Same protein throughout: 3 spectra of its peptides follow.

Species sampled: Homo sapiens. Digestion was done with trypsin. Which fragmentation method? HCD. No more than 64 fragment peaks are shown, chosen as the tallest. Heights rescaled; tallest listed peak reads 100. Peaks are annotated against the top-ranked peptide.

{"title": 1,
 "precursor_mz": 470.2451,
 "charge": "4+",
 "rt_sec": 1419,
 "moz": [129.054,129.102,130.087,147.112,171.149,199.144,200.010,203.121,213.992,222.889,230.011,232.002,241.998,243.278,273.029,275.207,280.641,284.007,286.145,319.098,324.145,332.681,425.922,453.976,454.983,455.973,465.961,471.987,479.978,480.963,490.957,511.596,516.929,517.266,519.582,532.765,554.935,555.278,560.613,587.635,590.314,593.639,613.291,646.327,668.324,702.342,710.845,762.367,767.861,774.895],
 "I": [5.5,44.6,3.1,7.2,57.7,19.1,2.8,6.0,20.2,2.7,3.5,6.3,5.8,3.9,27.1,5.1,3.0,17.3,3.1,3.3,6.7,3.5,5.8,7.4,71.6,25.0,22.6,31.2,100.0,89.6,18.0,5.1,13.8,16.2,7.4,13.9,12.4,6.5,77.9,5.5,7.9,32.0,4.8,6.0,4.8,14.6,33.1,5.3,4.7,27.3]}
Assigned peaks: y1 +K 147.112, y2 +K 275.207, y5 +EGE 590.314, y7 +GD 762.367, y10++ +SSK 532.765, y12++ +NI 646.327, y13++ +E 710.845, y14++ +K 774.895, y14+++ 516.929, y15+++ +M 560.613, y16+++ +V 593.639, b2 +VV 199.144, y1-H2O 129.102, y1-NH3 130.087, y13-NH3++ 702.342, a2 171.149, y14+++ 13C 517.266
Candidate: VVMKENISSKGDEGEKK (very strong, 99%)

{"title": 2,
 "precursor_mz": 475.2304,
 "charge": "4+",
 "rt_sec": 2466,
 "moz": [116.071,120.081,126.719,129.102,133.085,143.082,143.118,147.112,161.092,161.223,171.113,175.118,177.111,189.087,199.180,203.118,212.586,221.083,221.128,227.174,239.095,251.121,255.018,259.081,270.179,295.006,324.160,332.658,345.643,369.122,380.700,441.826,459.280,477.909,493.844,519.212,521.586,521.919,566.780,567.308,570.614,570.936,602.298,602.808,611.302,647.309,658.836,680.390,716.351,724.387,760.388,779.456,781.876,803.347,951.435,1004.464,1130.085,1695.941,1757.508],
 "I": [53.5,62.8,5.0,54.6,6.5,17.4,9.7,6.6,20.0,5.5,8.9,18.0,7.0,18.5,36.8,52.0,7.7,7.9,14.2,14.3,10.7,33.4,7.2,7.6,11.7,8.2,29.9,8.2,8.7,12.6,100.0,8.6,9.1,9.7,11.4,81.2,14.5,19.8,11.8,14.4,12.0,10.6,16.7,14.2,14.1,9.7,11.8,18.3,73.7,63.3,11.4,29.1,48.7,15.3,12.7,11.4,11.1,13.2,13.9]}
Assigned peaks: y1 +R 175.118, y4 +DND 519.212, y5 +K 647.309, y5++ 324.160, y6 +I 760.388, y6++ 380.700, y8 +ED 1004.464, y9++ +K 566.780, y10++ +A 602.298, y11++ +L 658.836, y12++ +D 716.351, y12+++ 477.909, y13++ +M 781.876, y13+++ 521.586, y14+++ +F 570.614, b2 +ST 189.087, a2 161.092, imm F 120.081, y13+++ 13C 521.919
Candidate: STFMDLAKEDIKDNDR (very strong, 99%)

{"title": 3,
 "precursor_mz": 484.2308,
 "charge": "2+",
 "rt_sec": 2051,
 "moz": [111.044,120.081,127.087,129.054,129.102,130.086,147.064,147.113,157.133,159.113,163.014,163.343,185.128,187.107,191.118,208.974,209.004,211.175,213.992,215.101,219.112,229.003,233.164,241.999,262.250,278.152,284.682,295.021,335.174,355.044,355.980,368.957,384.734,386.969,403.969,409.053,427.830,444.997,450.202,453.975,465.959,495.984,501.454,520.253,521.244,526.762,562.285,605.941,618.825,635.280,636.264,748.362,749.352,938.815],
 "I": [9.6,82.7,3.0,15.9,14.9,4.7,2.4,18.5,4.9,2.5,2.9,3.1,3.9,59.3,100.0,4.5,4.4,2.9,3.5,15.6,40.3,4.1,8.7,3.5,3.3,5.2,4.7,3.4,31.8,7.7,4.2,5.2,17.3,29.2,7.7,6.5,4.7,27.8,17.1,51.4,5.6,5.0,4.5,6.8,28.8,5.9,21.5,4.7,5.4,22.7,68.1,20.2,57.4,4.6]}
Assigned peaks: y1 +K 147.113, y2 +M 278.152, y3 +G 335.174, y4 +N(deam) 450.202, y5 +A 521.244, y6 +D 636.264, y7 +I 749.352, b2 +AF 219.112, y1-H2O 129.102, y1-NH3 130.086, a2 191.118, imm F 120.081
Candidate: AFIDAN(deam)GMK (very strong, 99%)

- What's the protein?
  Cytosolic carboxypeptidase 1 (AGTPBP1, Q9UPW5).

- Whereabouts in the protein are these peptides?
  AFIDANGMK (288-296), VVMKENISSKGDEGEKK (475-491), STFMDLAKEDIKDNDR (492-507).

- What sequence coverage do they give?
  Covered residues: 42/1226 (3%).